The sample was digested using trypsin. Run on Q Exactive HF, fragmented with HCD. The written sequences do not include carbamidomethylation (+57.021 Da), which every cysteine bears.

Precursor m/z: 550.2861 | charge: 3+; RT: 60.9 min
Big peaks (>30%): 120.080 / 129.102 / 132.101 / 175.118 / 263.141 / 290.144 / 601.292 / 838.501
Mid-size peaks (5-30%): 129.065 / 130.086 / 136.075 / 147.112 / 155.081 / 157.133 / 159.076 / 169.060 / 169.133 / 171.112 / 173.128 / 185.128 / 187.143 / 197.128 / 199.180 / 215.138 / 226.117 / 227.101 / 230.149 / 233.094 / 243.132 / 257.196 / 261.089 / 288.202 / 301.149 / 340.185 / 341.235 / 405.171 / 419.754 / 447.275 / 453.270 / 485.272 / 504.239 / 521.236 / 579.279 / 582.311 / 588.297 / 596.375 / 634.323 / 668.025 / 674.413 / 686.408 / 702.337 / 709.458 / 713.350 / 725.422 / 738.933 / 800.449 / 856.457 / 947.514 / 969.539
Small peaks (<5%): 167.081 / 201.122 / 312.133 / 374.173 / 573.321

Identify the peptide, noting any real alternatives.
TKIETLNFTPVDDR (prob. 0.99)

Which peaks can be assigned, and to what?
ion	m/z
F immonium	120.080
y1	175.118
b2	230.149
y2	290.144
y5++	301.149
y3	405.171
y4	504.239
b5	573.321
y5	601.292
b6	686.408
y6	702.337
b7	800.449
b8	947.514

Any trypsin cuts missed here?
Total missed: 1 (after K2).

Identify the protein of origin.
Nebulin (Neb, A0A571BF58), residues 4873 to 4886.

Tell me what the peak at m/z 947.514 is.
For m/z 947.514, the assignment is b8: the first 8 residues (TKIETLNF), charge 1+.